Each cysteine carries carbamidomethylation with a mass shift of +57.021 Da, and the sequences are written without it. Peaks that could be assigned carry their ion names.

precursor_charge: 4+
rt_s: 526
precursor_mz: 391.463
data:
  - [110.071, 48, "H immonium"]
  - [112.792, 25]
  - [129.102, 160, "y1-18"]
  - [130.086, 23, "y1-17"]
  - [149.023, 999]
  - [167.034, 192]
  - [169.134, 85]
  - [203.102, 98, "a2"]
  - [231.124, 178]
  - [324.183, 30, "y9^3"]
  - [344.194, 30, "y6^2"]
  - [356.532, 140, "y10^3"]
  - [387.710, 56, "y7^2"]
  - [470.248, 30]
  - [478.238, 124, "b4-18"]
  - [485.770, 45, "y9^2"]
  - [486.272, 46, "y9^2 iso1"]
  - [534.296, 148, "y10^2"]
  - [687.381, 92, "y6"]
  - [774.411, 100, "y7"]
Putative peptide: TEKHPPVSPGRTEK
Estimated confidence: 90%
Cleavages seen: 4 of 13
Organism: Homo sapiens
Measured neutral mass: 1561.823 Da

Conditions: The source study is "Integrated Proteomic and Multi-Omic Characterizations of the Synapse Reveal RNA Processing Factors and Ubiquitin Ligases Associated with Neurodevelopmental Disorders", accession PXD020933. Species in the dataset: Homo sapiens and Mus musculus. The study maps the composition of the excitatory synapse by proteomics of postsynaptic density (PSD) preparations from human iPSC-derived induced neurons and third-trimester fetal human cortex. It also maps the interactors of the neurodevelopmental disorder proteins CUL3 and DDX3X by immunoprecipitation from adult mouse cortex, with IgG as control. Recorded for this sample: strain: hiPSC-derived induced neurons; material: induced neurons; time: 3 weeks; extract: postsynaptic density fraction. Protein cleavage by trypsin. For these measurements the instrument was Q Exactive and fragmentation was done by HCD.